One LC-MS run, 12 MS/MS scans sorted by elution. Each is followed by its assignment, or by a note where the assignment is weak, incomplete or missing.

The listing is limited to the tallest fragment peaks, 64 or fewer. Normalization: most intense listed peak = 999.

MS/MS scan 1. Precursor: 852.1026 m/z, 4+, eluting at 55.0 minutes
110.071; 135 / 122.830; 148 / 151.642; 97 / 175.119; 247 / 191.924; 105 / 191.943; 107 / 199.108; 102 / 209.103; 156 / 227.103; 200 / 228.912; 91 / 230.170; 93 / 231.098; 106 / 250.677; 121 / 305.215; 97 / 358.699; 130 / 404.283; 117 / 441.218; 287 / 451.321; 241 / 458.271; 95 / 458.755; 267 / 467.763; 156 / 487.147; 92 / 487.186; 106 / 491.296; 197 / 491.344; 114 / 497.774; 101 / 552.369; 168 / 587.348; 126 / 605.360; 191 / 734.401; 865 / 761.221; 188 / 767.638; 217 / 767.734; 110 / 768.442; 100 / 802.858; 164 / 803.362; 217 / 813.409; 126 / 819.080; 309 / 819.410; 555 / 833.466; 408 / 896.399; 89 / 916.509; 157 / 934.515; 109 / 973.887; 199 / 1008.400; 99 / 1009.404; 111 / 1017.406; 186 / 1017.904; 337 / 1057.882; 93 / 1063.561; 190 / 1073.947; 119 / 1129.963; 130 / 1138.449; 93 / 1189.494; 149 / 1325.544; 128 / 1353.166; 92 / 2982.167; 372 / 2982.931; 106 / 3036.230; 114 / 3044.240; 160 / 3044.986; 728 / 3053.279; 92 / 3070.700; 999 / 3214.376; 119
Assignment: [+304.2071]-VGGSEVTELSGSGHDS[+79.9663]SYYDDRS[+79.9663]DHER [speculative] or [+304.2071]-VGGSEVTELSGS[+79.9663]GHDSSYYDDRS[+79.9663]DHER [speculative] or [+304.2071]-VGGSEVTELSGSGHDSS[+79.9663]YYDDRS[+79.9663]DHER [speculative] or [+304.2071]-VGGSEVTELS[+79.9663]GSGHDSSYYDDRS[+79.9663]DHER [speculative]
Ions assigned (top candidate):
110.07  imm. H
175.12  y_1
305.22  whole tag
404.28  b_1
441.22  y_3
587.35  b_4-18
605.36  b_4
734.40  b_5
833.47  b_6
896.40  y_7-98
916.51  b_7-18
934.52  b_7
1063.56  b_8

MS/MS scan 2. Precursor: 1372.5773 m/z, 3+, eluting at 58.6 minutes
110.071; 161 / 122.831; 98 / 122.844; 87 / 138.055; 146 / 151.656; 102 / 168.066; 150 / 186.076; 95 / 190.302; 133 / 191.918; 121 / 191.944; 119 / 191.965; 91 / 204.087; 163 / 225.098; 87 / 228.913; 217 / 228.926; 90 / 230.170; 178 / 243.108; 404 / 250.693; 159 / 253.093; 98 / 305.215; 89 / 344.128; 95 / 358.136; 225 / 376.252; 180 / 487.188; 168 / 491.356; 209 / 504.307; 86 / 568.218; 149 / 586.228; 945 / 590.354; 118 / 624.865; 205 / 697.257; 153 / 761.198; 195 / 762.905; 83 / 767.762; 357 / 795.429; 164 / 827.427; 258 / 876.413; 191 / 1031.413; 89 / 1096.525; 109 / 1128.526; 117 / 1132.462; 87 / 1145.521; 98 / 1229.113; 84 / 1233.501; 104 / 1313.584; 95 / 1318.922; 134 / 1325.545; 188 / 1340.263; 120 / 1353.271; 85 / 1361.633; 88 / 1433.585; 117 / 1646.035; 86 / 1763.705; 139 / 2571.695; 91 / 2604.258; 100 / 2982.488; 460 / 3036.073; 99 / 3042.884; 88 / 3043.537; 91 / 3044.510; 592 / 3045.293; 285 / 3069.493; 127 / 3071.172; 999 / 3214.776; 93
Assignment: [+304.2071]-AQK[+304.2071]ENS[+79.9663]M[+15.9949]EEPEEMDSQDAETTNTTEPMDHS [good]
Precursor mass error: +0.0 ppm | Explained intensity: 36% | Backbone bonds with an ion: 12 of 29 | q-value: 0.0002
Ions assigned:
110.07  imm. H
225.10  y_2-18
243.11  y_2
305.22  whole tag
344.13  int PMD
358.14  y_3
376.25  b_1
487.19  int PEEM
504.31  b_2
568.22  y_5-18
586.23  y_5
590.35  b_5(2+)
624.87  b_6-98(2+)
697.26  y_6-18
762.91  b_8-98(2+)
827.43  b_9-98(2+)
876.41  b_9(2+)
1031.41  y_9
1132.46  y_10
1233.50  y_11
1433.59  y_13
1763.71  y_16

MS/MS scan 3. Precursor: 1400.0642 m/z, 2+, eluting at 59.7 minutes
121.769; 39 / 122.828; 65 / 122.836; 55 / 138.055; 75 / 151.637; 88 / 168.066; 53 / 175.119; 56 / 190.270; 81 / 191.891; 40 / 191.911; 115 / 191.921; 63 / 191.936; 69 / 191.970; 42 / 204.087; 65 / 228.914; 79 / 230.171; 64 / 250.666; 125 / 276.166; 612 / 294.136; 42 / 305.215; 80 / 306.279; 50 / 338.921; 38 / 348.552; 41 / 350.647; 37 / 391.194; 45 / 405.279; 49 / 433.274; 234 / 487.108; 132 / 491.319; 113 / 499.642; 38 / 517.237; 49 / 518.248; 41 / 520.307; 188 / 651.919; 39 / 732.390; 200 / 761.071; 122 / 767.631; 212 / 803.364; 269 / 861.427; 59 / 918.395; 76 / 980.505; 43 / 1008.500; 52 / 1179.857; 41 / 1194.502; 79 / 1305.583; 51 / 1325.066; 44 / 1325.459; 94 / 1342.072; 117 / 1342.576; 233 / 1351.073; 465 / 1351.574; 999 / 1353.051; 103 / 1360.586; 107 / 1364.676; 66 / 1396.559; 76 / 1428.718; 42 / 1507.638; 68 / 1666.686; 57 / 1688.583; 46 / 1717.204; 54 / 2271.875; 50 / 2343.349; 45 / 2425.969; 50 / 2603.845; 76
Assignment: [+304.2071]-QSPDEFC[+57.0215]HSDFEDASQGS[+79.9663]DTR [good] or [+304.2071]-QSPDEFC[+57.0215]HSDFEDAS[+79.9663]QGSDTR [speculative]
Precursor mass error: +1.8 ppm | Explained intensity: 54% | Backbone bonds with an ion: 10 of 20
Ions assigned (top candidate):
175.12  y_1
276.17  y_2
305.22  whole tag
391.19  y_3
405.28  a_1
433.27  b_1
517.24  y_5-98
520.31  b_2
732.39  b_4
803.36  y_8-98
861.43  b_5
918.40  y_9-98
980.51  a_6
1008.50  b_6
1194.50  y_11-98
1305.58  b_8
1351.07  prec-98(2+)
1351.57  prec-98(2+) iso1
1396.56  y_13-98
1507.64  b_10
2425.97  b_19-98

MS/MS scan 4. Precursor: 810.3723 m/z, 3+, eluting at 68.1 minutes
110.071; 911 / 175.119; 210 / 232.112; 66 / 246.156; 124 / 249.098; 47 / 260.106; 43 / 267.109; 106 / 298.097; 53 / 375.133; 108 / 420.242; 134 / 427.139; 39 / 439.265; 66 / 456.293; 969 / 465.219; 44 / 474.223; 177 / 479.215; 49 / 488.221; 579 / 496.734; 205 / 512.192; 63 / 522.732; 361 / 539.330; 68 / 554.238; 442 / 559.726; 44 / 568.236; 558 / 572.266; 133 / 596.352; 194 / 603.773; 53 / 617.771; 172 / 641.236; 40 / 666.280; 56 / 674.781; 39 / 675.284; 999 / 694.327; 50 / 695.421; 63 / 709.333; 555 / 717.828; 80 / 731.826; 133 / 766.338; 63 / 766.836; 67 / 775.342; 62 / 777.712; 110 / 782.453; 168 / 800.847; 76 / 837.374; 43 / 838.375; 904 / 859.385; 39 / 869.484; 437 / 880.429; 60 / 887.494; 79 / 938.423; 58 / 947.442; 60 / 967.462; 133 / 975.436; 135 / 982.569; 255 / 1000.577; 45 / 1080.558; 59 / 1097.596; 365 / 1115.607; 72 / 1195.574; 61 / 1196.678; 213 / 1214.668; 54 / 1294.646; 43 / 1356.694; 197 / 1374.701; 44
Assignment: [+304.2071]-DSSDEHC[+57.0215]VDISSVGT[+79.9663]PLAR [firm]
Precursor mass error: +2.0 ppm | Explained intensity: 81% | Backbone bonds with an ion: 13 of 18 | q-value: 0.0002
Ions assigned:
110.07  imm. H
175.12  y_1
232.11  int C[+57.0215]V-28
246.16  y_2
249.10  int EH-18
260.11  int C[+57.0215]V
267.11  int EH
298.10  int HC[+57.0215]
375.13  int C[+57.0215]VD
420.24  b_1
427.14  int EHC[+57.0215]
439.27  y_4-17
456.29  y_4
479.22  b_6-18(2+)
488.22  b_6(2+)
512.19  int HC[+57.0215]VD
539.33  y_5-98
568.24  b_7(2+)
596.35  y_6-98
617.77  b_8(2+)
666.28  b_9-18(2+)
675.28  b_9(2+)
694.33  y_6
695.42  y_7-98
709.33  b_4
731.83  b_10(2+)
766.34  b_11-18(2+)
766.84  b_11-18(2+) iso1
775.34  b_11(2+)
777.71  prec-98(3+)
782.45  y_8-98
838.38  b_5
859.39  b_13-18(2+)
869.48  y_9-98
880.43  y_8
938.42  b_15-98(2+)
947.44  a_6
967.46  y_9
975.44  b_6
982.57  y_10-98
1097.60  y_11-98
1195.57  y_11
1294.65  y_12
1356.69  y_13-98

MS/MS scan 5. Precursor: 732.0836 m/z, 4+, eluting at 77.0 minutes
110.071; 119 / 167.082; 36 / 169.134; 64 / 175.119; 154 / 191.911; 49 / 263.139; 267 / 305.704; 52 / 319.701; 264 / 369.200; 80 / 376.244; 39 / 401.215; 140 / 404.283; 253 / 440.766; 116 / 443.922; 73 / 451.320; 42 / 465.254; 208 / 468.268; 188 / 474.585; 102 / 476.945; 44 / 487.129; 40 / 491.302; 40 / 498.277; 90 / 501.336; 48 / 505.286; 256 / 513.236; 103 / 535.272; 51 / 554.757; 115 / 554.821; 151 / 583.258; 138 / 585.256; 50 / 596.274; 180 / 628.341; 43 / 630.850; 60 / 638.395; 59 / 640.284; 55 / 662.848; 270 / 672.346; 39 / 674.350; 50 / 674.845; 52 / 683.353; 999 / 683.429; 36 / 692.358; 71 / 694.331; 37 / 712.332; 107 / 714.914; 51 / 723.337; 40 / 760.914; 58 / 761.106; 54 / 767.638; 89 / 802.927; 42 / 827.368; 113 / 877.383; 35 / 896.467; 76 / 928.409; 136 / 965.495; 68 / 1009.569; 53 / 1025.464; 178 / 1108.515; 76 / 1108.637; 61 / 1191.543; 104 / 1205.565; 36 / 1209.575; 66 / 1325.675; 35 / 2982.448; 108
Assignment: [+304.2071]-VPHLEEVM[+15.9949]S[+79.9663]PVTT[+79.9663]PTDEDVGHR [good]
Precursor mass error: +2.2 ppm | Explained intensity: 43% | Backbone bonds with an ion: 15 of 21
Ions assigned:
110.07  imm. H
175.12  y_1
319.70  b_3(2+)
369.20  y_3
376.24  b_4(2+)
404.28  b_1
440.77  b_5(2+)
468.27  y_4
501.34  b_2
505.29  b_6(2+)
513.24  y_9(2+)
554.76  y_10-98(2+)
554.82  b_7(2+)
628.34  b_8(2+)
638.40  b_3
662.85  b_9-98(2+)
694.33  y_6-18
712.33  y_6
760.91  b_11-98(2+)
827.37  y_7
928.41  y_8
1009.57  b_6
1025.46  y_9
1108.64  b_7

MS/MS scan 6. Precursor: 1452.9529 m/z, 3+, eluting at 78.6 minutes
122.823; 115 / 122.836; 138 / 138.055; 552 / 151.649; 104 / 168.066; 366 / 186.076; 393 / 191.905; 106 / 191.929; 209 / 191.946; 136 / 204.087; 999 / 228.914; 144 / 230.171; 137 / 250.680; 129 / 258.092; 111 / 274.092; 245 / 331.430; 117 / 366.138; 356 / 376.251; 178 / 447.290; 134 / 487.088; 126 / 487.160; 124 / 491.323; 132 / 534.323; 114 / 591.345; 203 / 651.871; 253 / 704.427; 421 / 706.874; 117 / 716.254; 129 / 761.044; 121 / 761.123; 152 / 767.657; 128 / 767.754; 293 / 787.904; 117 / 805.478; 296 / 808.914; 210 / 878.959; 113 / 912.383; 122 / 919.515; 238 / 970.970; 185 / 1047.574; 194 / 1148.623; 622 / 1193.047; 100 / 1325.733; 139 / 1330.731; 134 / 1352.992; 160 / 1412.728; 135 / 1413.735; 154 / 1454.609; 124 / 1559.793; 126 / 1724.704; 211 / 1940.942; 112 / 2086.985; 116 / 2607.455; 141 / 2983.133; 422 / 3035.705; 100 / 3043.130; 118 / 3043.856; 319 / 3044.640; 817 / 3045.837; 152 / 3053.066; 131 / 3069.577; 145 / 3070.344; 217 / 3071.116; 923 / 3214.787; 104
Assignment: [+304.2071]-AASGITNQM[+15.9949]SIDELSPC[+57.0215]EEEAPSS[+79.9663]PAEDEHNQNGNLD [speculative] or [+304.2071]-AASGITNQM[+15.9949]SIDELSPC[+57.0215]EEEAPS[+79.9663]SPAEDEHNQNGNLD [speculative] or [+304.2071]-AASGITNQM[+15.9949]SIDELS[+79.9663]PC[+57.0215]EEEAPSSPAEDEHNQNGNLD [speculative]
Ions assigned (top candidate):
376.25  b_1
447.29  b_2
534.32  b_3
591.35  b_4
704.43  b_5
805.48  b_6
919.52  b_7
1047.57  b_8
1330.73  b_11-64

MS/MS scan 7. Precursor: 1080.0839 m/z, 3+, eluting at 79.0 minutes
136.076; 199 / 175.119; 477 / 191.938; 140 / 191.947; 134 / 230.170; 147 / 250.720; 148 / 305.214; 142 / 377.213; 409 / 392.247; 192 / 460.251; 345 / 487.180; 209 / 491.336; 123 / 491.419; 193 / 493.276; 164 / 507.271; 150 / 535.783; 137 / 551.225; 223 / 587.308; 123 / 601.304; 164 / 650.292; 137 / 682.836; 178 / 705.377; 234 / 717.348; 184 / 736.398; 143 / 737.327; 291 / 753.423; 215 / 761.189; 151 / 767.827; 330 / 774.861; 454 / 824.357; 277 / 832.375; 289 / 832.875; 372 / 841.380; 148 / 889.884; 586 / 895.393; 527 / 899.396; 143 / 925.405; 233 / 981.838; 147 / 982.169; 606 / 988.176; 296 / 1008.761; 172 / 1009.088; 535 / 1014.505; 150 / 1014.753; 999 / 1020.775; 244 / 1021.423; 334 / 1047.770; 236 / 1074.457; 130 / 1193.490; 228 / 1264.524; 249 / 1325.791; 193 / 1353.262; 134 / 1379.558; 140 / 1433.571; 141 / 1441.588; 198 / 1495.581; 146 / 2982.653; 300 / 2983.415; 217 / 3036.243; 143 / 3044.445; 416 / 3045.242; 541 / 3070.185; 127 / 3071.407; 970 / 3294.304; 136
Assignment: [+304.2071]-RYEPYGMYS[+79.9663]DDDANS[+79.9663]DASSVC[+57.0215]SER [firm]
Precursor mass error: +1.0 ppm | Explained intensity: 38% | Backbone bonds with an ion: 11 of 23
Ions assigned:
136.08  imm. Y
175.12  y_1
305.21  whole tag
377.21  b_3(2+)
507.27  b_5(2+)
535.78  b_6(2+)
551.23  y_4
601.30  b_7(2+)
650.29  y_5
682.84  b_8(2+)
717.35  b_9-98(2+)
736.40  b_3-17
737.33  y_6
753.42  b_3
774.86  b_10-98(2+)
824.36  y_7
832.38  b_11-98(2+)
832.88  b_11-98(2+) iso1
889.88  b_12-98(2+)
895.39  y_8
925.41  b_13-98(2+)
1193.49  y_11-98
1264.52  y_12-98
1379.56  y_13-98

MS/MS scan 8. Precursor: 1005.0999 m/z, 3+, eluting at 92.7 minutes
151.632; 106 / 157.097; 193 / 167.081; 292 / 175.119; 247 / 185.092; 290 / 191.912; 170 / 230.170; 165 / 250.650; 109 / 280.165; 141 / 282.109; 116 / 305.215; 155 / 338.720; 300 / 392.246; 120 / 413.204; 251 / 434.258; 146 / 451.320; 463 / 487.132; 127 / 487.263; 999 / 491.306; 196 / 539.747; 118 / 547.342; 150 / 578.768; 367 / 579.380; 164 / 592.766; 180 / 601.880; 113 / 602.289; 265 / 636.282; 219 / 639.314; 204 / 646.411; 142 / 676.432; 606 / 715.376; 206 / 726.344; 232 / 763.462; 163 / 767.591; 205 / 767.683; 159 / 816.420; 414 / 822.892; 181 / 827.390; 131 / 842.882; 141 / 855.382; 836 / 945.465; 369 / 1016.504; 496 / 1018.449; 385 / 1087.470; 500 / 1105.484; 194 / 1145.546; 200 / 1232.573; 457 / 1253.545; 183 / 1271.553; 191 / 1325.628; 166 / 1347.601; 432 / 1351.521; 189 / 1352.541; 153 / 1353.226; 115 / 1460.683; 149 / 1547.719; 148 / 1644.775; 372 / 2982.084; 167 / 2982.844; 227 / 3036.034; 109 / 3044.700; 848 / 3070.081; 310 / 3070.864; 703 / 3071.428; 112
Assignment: [+304.2071]-SSC[+57.0215]SEYS[+79.9663]PSPSLDSEAETLDGGPTR [fair] or [+304.2071]-SSC[+57.0215]SEYSPS[+79.9663]PSLDSEAETLDGGPTR [speculative]
Ions assigned (top candidate):
157.10  int PS-28
167.08  int PS-18
175.12  y_1
185.09  int PS
305.22  whole tag
392.25  b_1
413.20  int PSLD
487.26  y_5
602.29  y_6
639.31  b_3
715.38  y_7
726.34  b_4
816.42  y_8
822.89  y_16(2+)
827.39  a_5
855.38  b_5
945.47  y_9
1016.50  y_10
1018.45  b_6
1087.47  b_7-98
1145.55  y_11
1232.57  y_12
1271.55  b_9-98
1347.60  y_13
1351.52  b_9-18
1460.68  y_14
1547.72  y_15
1644.78  y_16

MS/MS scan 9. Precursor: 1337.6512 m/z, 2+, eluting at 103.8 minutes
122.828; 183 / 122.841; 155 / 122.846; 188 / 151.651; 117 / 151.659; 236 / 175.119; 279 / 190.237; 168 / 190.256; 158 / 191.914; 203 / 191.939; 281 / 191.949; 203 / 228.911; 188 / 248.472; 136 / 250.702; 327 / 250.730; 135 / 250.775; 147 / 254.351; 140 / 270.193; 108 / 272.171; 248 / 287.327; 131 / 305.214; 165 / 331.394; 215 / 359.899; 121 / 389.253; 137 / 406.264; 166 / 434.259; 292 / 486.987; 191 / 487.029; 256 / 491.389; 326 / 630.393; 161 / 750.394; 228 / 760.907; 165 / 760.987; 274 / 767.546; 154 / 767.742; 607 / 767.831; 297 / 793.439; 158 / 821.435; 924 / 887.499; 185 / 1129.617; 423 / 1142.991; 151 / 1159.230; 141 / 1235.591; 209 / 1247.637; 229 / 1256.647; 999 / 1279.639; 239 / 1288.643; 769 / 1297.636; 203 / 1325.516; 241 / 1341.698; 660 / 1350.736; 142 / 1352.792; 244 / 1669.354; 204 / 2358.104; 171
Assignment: [+304.2071]-ETTGGAPTM[+15.9949]S[+79.9663]PDLEQEQLTIR [good] or [+304.2071]-ETTGGAPT[+79.9663]M[+15.9949]SPDLEQEQLTIR [speculative]
Precursor mass error: +13.1 ppm | Explained intensity: 35% | Backbone bonds with an ion: 9 of 20
Ions assigned (top candidate):
175.12  y_1
270.19  y_2-18
305.21  whole tag
389.25  y_3
406.26  a_1
434.26  b_1
630.39  y_5
750.39  b_5
793.44  a_6
821.44  b_6
887.50  y_7
1129.62  y_9
1235.59  b_10-98
1288.64  prec-98(2+)
1341.70  y_11

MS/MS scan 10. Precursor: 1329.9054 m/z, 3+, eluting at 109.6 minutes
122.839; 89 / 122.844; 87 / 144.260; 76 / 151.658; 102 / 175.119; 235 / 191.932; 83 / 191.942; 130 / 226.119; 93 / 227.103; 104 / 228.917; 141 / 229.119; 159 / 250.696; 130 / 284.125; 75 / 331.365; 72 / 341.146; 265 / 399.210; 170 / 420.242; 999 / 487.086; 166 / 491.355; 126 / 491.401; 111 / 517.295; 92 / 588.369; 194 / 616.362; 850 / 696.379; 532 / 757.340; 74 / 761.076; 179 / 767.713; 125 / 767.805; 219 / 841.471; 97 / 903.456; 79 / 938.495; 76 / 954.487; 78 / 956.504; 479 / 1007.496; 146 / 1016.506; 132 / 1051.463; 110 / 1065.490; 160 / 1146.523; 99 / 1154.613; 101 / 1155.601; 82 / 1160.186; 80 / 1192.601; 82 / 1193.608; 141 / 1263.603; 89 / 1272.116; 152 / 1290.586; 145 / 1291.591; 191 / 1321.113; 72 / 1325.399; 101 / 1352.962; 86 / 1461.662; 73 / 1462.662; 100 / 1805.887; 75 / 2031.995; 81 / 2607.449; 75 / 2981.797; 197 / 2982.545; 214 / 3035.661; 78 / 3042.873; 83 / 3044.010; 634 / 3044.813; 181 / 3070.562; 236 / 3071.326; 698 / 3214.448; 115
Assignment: [+304.2071]-DPVPQDPTPQNLAC[+57.0215]HHSQESLTS[+79.9663]QES[+79.9663]EDTYL [speculative] or [+304.2071]-DPVPQDPTPQNLAC[+57.0215]HHSQESLTS[+79.9663]QESEDT[+79.9663]YL [speculative] or [+304.2071]-DPVPQDPTPQNLAC[+57.0215]HHSQESLT[+79.9663]SQES[+79.9663]EDTYL [speculative] or [+304.2071]-DPVPQDPTPQNLAC[+57.0215]HHSQES[+79.9663]LTSQES[+79.9663]EDTYL [speculative]
Ions assigned (top candidate):
341.15  int PQD
420.24  b_1
517.30  b_2
588.37  a_3
616.36  b_3
841.47  b_5
938.50  b_6-18
956.50  b_6
1154.61  b_8
1263.60  b_20-17(2+)
1272.12  b_20(2+)
1462.66  b_23(2+)

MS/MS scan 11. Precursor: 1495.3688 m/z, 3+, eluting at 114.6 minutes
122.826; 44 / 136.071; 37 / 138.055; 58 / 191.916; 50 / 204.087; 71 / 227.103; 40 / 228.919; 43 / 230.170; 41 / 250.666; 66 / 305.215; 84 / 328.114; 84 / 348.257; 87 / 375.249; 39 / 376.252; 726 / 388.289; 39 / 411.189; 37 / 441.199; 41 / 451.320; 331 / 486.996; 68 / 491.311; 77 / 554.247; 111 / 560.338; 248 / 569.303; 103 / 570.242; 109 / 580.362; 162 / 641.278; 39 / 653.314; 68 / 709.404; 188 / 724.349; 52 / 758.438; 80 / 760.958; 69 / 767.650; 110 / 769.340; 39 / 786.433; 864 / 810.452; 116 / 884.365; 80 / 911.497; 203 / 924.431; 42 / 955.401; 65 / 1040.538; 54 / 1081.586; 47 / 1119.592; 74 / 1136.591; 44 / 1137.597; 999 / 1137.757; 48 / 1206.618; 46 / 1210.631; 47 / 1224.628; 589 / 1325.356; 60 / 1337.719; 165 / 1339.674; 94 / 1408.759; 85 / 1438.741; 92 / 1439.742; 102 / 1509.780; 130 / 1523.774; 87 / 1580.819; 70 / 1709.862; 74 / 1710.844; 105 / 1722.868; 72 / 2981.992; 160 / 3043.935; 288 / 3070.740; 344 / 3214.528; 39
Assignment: [+304.2071]-APSPEPPTEEVAAETNST[+79.9663]PDDLEAQDALSPETTEEK[+304.2071] [tentative] or [+304.2071]-APSPEPPTEEVAAETNS[+79.9663]TPDDLEAQDALSPETTEEK[+304.2071] [speculative] or [+304.2071]-APSPEPPTEEVAAET[+79.9663]NSTPDDLEAQDALSPETTEEK[+304.2071] [speculative]
Ions assigned (top candidate):
227.10  int PE
305.22  whole tag
328.11  int PDD
348.26  a_1
376.25  b_1
411.19  int PSPE
441.20  int PDDL
451.32  y_1
554.25  int PPTEE
560.34  b_3
569.30  y_7(2+)
570.24  int PDDLE
580.36  y_2
641.28  int PDDLEA
653.31  int PPTEEV
709.40  y_3
758.44  a_5
786.43  b_5
810.45  y_4
911.50  y_5
1040.54  y_6
1081.59  b_8
1119.59  y_7-18
1137.60  y_7
1206.62  y_8-18
1210.63  b_9
1224.63  y_8
1337.72  y_9
1339.67  b_10
1408.76  y_10
1438.74  b_11
1439.74  b_11 iso1
1509.78  b_12
1523.77  y_11
1580.82  b_13
1709.86  b_14
1722.87  y_13

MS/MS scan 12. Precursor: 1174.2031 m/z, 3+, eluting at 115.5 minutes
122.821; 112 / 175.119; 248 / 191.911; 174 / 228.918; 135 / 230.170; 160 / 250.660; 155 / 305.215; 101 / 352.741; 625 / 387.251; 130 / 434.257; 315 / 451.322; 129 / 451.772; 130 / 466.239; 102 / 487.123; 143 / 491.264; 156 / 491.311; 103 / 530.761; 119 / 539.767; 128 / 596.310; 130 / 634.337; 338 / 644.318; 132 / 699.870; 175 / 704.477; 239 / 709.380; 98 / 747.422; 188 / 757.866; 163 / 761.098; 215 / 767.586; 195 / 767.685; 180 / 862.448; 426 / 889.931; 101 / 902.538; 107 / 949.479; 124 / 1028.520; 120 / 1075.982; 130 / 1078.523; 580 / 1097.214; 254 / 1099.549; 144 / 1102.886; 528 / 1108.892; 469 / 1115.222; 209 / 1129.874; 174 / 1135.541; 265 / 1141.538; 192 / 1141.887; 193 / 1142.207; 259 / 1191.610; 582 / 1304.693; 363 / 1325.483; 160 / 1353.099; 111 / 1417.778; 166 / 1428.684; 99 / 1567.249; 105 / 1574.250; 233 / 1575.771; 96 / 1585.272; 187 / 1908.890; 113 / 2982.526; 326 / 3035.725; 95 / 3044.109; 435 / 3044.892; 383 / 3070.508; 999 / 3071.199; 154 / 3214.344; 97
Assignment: [+304.2071]-EAELDSELIIESC[+57.0215]DASS[+79.9663]ASEES[+79.9663]PK[+304.2071]R [tentative] or [+304.2071]-EAELDSELIIESC[+57.0215]DAS[+79.9663]SASEES[+79.9663]PK[+304.2071]R [tentative] or [+304.2071]-EAELDSELIIESC[+57.0215]DASSAS[+79.9663]EES[+79.9663]PK[+304.2071]R [speculative]
Ions assigned (top candidate):
175.12  y_1
305.22  whole tag
352.74  y_3(2+)
387.25  y_4-98(2+)
434.26  b_1
451.77  y_5-98(2+)
634.34  b_3
644.32  y_8(2+)
704.48  y_3
747.42  b_4
757.87  y_11-98(2+)
862.45  b_5
902.54  y_5-98
949.48  b_6
1078.52  b_7
1141.54  prec-98(3+)
1191.61  b_8
1304.69  b_9
1417.78  b_10

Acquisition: Taxonomy: Mus musculus. Whole brains snap-frozen, trypsin-digested, fractionated by solid-phase extraction; phosphopeptides enriched by site-specific antibody immunoaffinity (protein A beads); LC-MS/MS on Orbitrap Fusion. Experimental condition: material: whole brain; time: postnatal day 21; extract: phosphopeptide immunoaffinity enrichment. Cleavage enzyme: trypsin. The instrument in this experiment was Orbitrap Fusion; ions were fragmented by HCD.